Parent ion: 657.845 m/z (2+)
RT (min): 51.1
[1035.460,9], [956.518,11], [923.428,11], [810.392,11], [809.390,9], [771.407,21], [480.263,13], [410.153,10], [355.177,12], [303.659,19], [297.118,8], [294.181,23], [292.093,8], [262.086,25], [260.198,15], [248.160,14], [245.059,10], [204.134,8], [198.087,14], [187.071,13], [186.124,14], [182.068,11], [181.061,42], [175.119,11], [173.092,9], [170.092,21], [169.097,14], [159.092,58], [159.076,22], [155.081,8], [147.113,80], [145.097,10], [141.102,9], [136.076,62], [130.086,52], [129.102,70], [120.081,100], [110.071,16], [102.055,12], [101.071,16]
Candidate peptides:
1) ATWK[+57.0215]SNYFLK | 0.90
Theoretical neutral mass: 1313.6768 Da; Intensity explained: 55%; Bonds covered: 5 of 9; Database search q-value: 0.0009
Peaks accounted for: 120.081 Imm-F, 129.102 y1-H2O, 130.086 y1-NH3, 136.076 Imm-Y, 145.097 a2, 147.113 y1, 155.081 b2-H2O, 159.092 Imm-W, 173.092 b2, 260.198 y2, 771.407 y6, 956.518 y7

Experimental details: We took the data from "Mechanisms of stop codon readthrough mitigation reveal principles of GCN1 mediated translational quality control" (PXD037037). Species listed for the study: Caenorhabditis elegans and Homo sapiens. Enzyme: trypsin. Fragmentation was carried out by HCD, with Q Exactive HF as the instrument.